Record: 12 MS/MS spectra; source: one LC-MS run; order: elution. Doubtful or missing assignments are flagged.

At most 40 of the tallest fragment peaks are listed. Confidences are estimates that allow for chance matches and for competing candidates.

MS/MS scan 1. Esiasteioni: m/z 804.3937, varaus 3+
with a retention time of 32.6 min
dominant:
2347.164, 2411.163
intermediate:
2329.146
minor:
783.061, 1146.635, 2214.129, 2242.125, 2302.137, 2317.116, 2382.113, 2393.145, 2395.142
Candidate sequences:
1. M[Oxidation]GSNRGASQAGMTGYGRPRQIIS, probability 0.35
2. MGSNRGASQAGM[Oxidation]TGYGRPRQIIS, probability 0.25
3. anything else, probability 0.40
Fragment assignments for the first candidate: {"y10": 1146.635, "b22-64": 2242.125, "p-64^3": 783.061, "p": 2411.163}

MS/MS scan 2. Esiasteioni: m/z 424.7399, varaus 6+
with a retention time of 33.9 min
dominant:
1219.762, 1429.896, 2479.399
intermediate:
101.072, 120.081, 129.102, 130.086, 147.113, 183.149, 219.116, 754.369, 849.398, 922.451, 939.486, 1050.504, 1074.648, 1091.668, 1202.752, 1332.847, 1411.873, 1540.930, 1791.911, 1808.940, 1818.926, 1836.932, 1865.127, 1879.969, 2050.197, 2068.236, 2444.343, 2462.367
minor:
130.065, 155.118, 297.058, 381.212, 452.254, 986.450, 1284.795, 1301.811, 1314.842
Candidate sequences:
1. M[Oxidation]VDNWRPAQPLKNRKIKASFK, probability 0.85
2. MVDNW[Oxidation]RPAQPLKNRKIKASFK, probability 0.05
Fragment assignments for the first candidate: {"y1 +K": 147.113, "y3 +SF": 381.212, "y4 +A": 452.254, "y9": 1091.668, "y10 +K": 1219.762, "y11 +L": 1332.847, "y12 +P": 1429.896, "y17": 2068.236, "b8": 986.450, "y1-18": 129.102, "y1-17": 130.086, "y9-17": 1074.648, "y11-18": 1314.842, "y13-17": 1540.930, "y16-17": 1865.127, "b8-64": 922.451, "b9-64": 1050.504, "a2": 219.116, "immonium Q": 101.072, "immonium F": 120.081}

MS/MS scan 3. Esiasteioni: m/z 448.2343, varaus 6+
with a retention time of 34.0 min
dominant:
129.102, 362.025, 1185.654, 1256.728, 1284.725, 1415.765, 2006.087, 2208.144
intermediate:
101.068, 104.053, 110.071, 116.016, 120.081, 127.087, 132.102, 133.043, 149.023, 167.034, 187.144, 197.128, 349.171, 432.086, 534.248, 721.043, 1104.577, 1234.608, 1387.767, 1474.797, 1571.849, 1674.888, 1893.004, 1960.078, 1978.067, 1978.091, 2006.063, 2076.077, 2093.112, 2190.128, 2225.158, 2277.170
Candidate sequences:
1. AMERFGSRNGKTSKKITISDC[Carbamidomethyl]GQL, probability 0.90
Fragment assignments: {"y1 +L": 132.102, "b11": 1234.608, "b17": 1893.004, "b18 +I": 2006.087, "b19 +S": 2093.112, "b20 +D": 2208.144, "b20^2": 1104.577, "b19-17": 2076.077, "b20-18": 2190.128, "a18": 1978.091, "immonium M": 104.053, "immonium F": 120.081, "immonium C(cam)": 133.043}

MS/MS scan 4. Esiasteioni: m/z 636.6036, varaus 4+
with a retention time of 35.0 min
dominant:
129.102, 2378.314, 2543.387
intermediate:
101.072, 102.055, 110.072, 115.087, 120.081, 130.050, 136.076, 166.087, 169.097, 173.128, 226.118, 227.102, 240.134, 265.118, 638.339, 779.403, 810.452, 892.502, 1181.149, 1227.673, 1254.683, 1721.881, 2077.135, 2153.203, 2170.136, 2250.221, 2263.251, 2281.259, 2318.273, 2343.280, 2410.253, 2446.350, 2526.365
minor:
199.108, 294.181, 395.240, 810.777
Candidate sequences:
1. PQIQKVKSQEREQIKSLNDKF, probability 0.90
Fragment assignments: {"y1 +F": 166.087, "y2 +K": 294.181, "y14": 1721.881, "y17 +KVK": 2077.135, "y19 +IQ": 2318.273, "y20 +Q": 2446.350, "b2 +PQ": 226.118, "b19": 2250.221, "b20 +K": 2378.314, "b20-17^2": 1181.149, "p": 2543.387, "immonium Q": 101.072, "immonium E": 102.055, "immonium F": 120.081}

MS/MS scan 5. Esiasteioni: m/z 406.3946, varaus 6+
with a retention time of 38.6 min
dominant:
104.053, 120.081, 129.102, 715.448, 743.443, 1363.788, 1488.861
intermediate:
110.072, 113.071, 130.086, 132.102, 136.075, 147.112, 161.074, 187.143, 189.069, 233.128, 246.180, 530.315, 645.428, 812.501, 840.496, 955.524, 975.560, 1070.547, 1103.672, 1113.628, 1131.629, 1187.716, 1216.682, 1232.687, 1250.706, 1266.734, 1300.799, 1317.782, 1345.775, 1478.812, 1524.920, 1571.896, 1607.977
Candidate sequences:
1. PEKKLFPDDPYKKARQKMTL, probability 0.90
Fragment assignments: {"y1 +L": 132.102, "y9": 1103.672, "y10 +Y": 1266.734, "y11 +P": 1363.788, "y12 +D": 1478.812, "b6": 743.443, "b7 +P": 840.496, "b8 +D": 955.524, "b9 +D": 1070.547, "y11-18": 1345.775, "a6": 715.448, "a7": 812.501, "immonium M": 104.053, "immonium F": 120.081, "immonium Y": 136.075}

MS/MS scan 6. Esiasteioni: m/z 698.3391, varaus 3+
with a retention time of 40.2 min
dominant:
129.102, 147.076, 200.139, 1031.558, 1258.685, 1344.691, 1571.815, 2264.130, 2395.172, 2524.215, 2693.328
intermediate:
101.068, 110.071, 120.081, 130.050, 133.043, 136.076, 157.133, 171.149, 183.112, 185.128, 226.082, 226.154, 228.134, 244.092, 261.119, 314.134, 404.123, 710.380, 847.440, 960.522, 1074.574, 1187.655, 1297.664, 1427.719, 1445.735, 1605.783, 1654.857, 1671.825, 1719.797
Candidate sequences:
1. NIPKENIQHLAPTDTC[Carbamidomethyl]NQ, probability 0.90
Fragment assignments: {"y1 +Q": 147.076, "y2 +N": 261.119, "b2 +NI": 228.134, "b9": 1074.574, "b10 +L": 1187.655, "b11 +A": 1258.685, "b14 +PTD": 1571.815, "y1-17": 130.050, "y2-17": 244.092, "y3-17": 404.123, "b15-18": 1654.857, "a2": 200.139, "int. PTD": 314.134, "int. PKENIQ": 710.380, "immonium H": 110.071, "immonium C(cam)": 133.043}

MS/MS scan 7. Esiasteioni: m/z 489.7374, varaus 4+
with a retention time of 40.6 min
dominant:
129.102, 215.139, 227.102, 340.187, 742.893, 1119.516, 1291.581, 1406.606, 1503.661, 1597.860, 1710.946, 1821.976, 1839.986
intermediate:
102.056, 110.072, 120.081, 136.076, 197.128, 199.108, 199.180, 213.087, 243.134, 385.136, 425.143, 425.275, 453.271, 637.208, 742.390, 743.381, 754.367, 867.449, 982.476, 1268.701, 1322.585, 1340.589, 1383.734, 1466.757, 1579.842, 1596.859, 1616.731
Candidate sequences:
1. PEILPDGDHDLKRC[Carbamidomethyl]QY, probability 0.99
Fragment assignments: {"y5": 754.367, "y6 +L": 867.449, "y7 +D": 982.476, "y10 +GDH": 1291.581, "y11 +D": 1406.606, "y12 +P": 1503.661, "b2 +PE": 227.102, "b3 +I": 340.187, "b4 +L": 453.271, "a2": 199.108, "a4": 425.275, "int. PDGD": 385.136, "int. DGDH": 425.143, "immonium E": 102.056, "immonium H": 110.072, "immonium Y": 136.076}

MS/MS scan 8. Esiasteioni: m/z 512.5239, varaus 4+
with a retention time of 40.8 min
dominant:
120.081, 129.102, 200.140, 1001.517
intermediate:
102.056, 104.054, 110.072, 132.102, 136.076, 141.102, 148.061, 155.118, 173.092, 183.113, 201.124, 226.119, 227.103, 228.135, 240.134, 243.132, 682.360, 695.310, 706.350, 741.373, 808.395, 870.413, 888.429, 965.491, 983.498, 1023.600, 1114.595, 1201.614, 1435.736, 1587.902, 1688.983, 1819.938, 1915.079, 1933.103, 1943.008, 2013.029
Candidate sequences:
1. NINAAKSSFLPEEEKKEL, probability 0.90
Fragment assignments: {"y1 +L": 132.102, "y8": 1001.517, "y9 +L": 1114.595, "y12 +SSF": 1435.736, "y16": 1819.938, "b2 +NI": 228.135, "y2-18": 243.132, "y8-18": 983.498, "b7-17": 682.360, "a2": 200.140, "immonium E": 102.056, "immonium F": 120.081}

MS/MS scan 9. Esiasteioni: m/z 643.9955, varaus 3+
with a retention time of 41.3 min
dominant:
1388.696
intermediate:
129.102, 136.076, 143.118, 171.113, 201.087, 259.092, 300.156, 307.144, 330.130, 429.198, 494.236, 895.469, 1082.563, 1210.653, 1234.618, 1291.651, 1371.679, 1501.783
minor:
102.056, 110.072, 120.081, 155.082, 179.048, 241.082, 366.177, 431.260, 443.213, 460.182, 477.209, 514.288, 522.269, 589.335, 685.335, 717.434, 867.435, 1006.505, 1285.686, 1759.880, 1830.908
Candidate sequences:
1. VAEEIPGPNQPLYSKKC[Carbamidomethyl], probability 0.99
Fragment assignments: {"y1 +C[Carbamidomethyl]": 179.048, "y2 +K": 307.144, "y4 +SK": 522.269, "y5 +Y": 685.335, "y7 +PL": 895.469, "y10 +PNQ": 1234.618, "y11 +G": 1291.651, "y12 +P": 1388.696, "y13 +I": 1501.783, "y15 +EE": 1759.880, "y16 +A": 1830.908, "b2 +VA": 171.113, "b3 +E": 300.156, "b4 +E": 429.198, "y8-17": 1006.505, "y12-17": 1371.679, "a2": 143.118, "int. PG": 155.082, "int. AE": 201.087, "int. EE-18": 241.082, "int. EE": 259.092, "int. AEE": 330.130, "int. PGPN": 366.177, "int. AEEI": 443.213, "int. PGPNQ": 494.236, "int. PLYSK": 589.335, "int. PLYSKK": 717.434, "immonium E": 102.056, "immonium Y": 136.076}

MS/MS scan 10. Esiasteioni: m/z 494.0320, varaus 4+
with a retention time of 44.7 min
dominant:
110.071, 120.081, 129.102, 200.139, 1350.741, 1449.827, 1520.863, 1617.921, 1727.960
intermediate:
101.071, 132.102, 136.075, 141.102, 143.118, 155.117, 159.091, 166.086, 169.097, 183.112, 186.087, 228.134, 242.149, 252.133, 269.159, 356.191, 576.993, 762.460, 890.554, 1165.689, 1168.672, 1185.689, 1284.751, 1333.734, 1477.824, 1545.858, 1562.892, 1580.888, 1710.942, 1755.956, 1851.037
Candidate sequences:
1. NIQPAVGQFQKARKLQF, probability 0.99
Fragment assignments: {"y1 +F": 166.086, "y6": 762.460, "y7 +K": 890.554, "y9 +FQ": 1165.689, "y12 +VGQ": 1449.827, "y13 +A": 1520.863, "y14 +P": 1617.921, "b2 +NI": 228.134, "b3 +Q": 356.191, "y11-17": 1333.734, "a2": 200.139, "int. PA-28": 141.102, "int. PA": 169.097, "int. GQ": 186.087, "int. IQ": 242.149, "immonium Q": 101.071, "immonium F": 120.081}

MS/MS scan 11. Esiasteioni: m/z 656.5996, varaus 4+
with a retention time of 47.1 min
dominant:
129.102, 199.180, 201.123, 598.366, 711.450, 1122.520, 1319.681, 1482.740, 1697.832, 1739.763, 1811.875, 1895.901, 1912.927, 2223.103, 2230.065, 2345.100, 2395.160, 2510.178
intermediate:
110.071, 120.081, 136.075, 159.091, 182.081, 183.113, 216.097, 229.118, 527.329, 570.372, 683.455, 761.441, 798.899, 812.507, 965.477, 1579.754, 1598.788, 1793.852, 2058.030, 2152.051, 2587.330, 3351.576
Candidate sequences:
1. RSIIGAITNTNYGIC[Carbamidomethyl]LDSRRSKQ, probability 0.90
Fragment assignments: {"y6": 761.441, "y11": 1319.681, "y12 +Y": 1482.740, "y13^2 +N": 798.899, "y14 +T": 1697.832, "y15 +N": 1811.875, "y16 +T": 1912.927, "b5": 527.329, "b6 +A": 598.366, "b7 +I": 711.450, "b8 +T": 812.507, "y13-17": 1579.754, "y15-18": 1793.852, "y16-17": 1895.901, "a6": 570.372, "a7": 683.455, "int. SI-18": 183.113, "int. SI": 201.123, "int. TN": 216.097, "int. LD": 229.118, "immonium Y": 136.075}

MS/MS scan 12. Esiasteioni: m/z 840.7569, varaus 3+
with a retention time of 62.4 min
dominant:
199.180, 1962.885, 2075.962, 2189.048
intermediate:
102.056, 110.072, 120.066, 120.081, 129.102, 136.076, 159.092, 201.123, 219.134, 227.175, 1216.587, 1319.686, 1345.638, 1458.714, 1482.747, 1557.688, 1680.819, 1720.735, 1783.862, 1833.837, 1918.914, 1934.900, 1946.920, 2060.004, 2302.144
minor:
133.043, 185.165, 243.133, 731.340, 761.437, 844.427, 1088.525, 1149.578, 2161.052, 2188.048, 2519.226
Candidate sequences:
1. IIGGTEC[Carbamidomethyl]IPHSRPYMAYLEIVT, probability 0.90
Fragment assignments: {"y1 +T": 120.066, "y2 +V": 219.134, "b2 +II": 227.175, "b7": 731.340, "b8 +I": 844.427, "b16": 1783.862, "b17 +Y": 1946.920, "b18 +L": 2060.004, "b19 +E": 2189.048, "b20 +I": 2302.144, "y1-18": 102.056, "y2-18": 201.123, "a2": 199.180, "a19": 2161.052, "int. LE": 243.133, "immonium H": 110.072, "immonium C(cam)": 133.043, "immonium Y": 136.076}

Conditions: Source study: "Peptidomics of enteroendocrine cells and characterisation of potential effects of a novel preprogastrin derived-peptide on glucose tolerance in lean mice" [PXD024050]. The specimen is from Mus musculus. There was no protease digestion in this experiment. Instrument: Q Exactive.